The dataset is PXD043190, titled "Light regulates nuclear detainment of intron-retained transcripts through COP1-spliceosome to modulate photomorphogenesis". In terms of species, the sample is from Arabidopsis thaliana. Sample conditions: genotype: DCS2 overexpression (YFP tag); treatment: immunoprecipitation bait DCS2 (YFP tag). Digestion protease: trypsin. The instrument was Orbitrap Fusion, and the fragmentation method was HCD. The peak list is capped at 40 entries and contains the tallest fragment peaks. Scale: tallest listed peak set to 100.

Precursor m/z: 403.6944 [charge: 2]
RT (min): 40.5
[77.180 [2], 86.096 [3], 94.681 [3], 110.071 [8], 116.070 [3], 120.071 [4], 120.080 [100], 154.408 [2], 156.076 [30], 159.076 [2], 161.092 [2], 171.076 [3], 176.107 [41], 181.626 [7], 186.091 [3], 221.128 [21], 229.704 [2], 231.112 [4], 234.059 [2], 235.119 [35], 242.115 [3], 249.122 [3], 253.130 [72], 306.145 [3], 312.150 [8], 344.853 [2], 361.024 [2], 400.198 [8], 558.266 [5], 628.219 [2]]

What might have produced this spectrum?
  FTSAFPH (confidence 0.90)

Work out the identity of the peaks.
y1 at 156.08, y2 at 253.13, y3 at 400.20, y5 at 558.27, b2 at 249.12, y2-H2O at 235.12, b2-H2O at 231.11, a2 at 221.13, int SA at 159.08, int SAF at 306.15, Imm-H at 110.07, Imm-F at 120.08